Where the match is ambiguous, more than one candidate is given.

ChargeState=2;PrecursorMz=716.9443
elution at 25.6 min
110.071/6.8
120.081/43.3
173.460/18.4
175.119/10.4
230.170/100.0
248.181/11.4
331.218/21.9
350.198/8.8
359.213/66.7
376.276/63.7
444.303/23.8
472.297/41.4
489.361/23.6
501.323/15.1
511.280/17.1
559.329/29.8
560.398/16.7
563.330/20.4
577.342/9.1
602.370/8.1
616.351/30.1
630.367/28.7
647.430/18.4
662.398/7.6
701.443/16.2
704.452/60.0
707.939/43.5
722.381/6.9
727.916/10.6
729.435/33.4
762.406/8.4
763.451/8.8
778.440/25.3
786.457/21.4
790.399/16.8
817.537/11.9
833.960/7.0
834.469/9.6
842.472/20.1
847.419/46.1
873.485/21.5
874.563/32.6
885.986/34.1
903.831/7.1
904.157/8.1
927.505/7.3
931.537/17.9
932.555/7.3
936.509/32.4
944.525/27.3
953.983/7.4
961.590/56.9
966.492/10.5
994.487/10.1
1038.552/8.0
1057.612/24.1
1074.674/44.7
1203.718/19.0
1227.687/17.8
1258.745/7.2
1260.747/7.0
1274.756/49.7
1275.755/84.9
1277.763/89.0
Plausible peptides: {"[TMT6plex]-ELSGLGSALK[TMT6plex]": "very strong"}
Molecular formula: C58[13C]8H115N13[15N]2O19
Theoretical neutral mass: 1431.8703 Da
Mass error: +2.6 ppm
Explained intensity: 51%
Cleavages seen: 9 of 9
Measured neutral mass: 1431.874 Da
Residues whose order the peaks leave open: none
Peak annotations:
- 376.276: y1
- 489.361: y2
- 560.398: y3
- 647.430: y4
- 704.452: y5
- 817.537: y6
- 874.563: y7
- 961.590: y8
- 1074.674: y9
- 359.213: b1
- 472.297: b2
- 559.329: b3
- 616.351: b4
- 729.435: b5
- 786.457: b6
- 873.485: b7
- 944.525: b8
- 1057.612: b9
- 331.218: a1
- 444.303: a2
- 701.443: a5
- 707.939: precursor-H2O²⁺
- 230.170: tag ion

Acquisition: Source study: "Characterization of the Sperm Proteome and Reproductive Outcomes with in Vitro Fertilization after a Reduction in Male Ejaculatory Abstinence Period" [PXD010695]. The specimen is from Homo sapiens. Experimental condition: material: sperm from semen; clinical group: normal. Protease for the digest: trypsin. Mass spectrometer Orbitrap Fusion, fragmentation HCD.